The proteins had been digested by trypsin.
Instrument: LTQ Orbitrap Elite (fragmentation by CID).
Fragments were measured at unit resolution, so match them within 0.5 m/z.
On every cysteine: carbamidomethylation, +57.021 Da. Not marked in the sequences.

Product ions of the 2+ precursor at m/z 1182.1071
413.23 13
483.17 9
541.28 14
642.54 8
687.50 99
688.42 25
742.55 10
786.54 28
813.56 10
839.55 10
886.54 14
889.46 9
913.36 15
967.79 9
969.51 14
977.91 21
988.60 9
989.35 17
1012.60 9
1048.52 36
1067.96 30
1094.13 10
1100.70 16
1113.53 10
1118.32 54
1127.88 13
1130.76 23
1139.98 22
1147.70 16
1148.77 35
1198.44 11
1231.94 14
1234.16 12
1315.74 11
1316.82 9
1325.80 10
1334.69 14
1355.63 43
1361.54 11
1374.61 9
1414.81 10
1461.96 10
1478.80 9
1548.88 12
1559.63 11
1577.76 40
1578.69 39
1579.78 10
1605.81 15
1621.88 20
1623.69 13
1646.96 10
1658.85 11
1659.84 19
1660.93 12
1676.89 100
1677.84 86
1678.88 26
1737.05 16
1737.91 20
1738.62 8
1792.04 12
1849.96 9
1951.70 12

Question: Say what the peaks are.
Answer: 687.50 = y5, 786.54 = y6, 1048.52 = y8, 1147.70 = y9, 1461.96 = y12, 1621.88 = y13, 1849.96 = y15, 1118.32 = y19(2+), 742.55 = b7, 1315.74 = b12, 1478.80 = b13, 1577.76 = b14, 1676.89 = b15, 1130.76 = y9-NH3, 1658.85 = b15-H2O, 1659.84 = b15-NH3, 988.60 = a9, 688.42 = y5+i, 1316.82 = b12+i, 1578.69 = b14+i, 1660.93 = b15-NH3+i, 1677.84 = b15+i

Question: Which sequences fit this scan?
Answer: KLGQSLDCNAEVYVVPWEKK
Assignment confidence: 0.99
Not ruled out: nothing close